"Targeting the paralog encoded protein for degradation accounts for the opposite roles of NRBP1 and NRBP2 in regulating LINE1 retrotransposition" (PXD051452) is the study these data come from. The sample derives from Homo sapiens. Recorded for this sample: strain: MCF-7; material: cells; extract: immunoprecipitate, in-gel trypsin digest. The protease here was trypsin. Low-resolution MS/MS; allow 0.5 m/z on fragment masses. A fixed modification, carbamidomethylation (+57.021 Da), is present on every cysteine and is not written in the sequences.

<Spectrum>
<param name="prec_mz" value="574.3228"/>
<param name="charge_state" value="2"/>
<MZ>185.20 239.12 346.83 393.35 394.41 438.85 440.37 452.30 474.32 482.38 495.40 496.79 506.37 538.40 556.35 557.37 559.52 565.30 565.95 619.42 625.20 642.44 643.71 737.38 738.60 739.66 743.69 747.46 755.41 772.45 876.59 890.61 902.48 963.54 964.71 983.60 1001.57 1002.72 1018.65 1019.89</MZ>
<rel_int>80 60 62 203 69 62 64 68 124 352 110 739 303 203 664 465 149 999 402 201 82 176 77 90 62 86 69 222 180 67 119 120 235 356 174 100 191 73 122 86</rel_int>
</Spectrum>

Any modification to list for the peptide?
Yes, this peptide carries oxidation on M8.

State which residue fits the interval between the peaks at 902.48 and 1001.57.
gap=99.09; residue=valine (V); residue mass=99.07

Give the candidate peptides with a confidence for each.
ALSEQILM[Oxidation]VK
Match confidence: 99%

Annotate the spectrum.
b_2 at 185.20, y_3 at 393.35, y_3 M+1 at 394.41, y_7²⁺ at 438.85, y_8²⁺ at 482.38, y_4 at 506.37, parent-H2O²⁺ at 565.30, y_5 at 619.42, b_6 at 642.44, b_7-H2O at 737.38, y_6 at 747.46, b_7 at 755.41, y_7 at 876.59, b_8 at 902.48, y_8 at 963.54, y_8 M+1 at 964.71, b_9-H2O at 983.60, b_9 at 1001.57, b_9 M+1 at 1002.72

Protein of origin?
Nuclear receptor-interacting protein 1 (NRIP1, P48552), residues 745 to 754.